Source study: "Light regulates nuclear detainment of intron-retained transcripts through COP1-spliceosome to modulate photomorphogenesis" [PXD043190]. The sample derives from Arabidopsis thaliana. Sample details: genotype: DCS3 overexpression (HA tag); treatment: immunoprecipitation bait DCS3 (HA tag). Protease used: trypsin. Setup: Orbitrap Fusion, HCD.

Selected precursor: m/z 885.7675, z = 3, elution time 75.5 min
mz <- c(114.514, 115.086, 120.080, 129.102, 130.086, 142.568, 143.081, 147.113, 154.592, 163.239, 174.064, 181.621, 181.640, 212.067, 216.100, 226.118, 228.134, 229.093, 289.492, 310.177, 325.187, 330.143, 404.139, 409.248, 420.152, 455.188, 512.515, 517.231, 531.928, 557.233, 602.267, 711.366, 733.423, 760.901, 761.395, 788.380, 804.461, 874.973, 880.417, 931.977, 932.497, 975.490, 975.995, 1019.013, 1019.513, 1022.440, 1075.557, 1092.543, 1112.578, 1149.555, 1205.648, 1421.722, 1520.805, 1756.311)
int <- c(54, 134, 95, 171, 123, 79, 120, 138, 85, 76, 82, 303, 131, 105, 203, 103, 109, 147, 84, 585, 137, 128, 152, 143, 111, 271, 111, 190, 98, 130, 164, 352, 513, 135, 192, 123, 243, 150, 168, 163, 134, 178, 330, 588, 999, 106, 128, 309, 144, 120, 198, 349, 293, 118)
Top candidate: AATNNFSSDNIVSESGEKAPNLVYK, almost certain
Modifications: none
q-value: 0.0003
Assignments:
147.113 y1
310.177 y2
409.248 y3
733.423 y6
804.461 y7
1205.648 y11
1421.722 y13
711.366 y13^2+
1520.805 y14
760.901 y14^2+
931.977 y17^2+
975.490 y18^2+
1019.013 y19^2+
1092.543 y20^2+
1149.555 y21^2+
143.081 b2
129.102 y1-18
130.086 y1-17
226.118 b3-18
455.188 b5-17
115.086 a2
216.100 internal TN
228.134 internal NI
229.093 internal NN
325.187 internal PNL
330.143 internal TNN
404.139 internal SSDN
120.080 immonium F
975.995 y18^2+ iso1
1019.513 y19^2+ iso1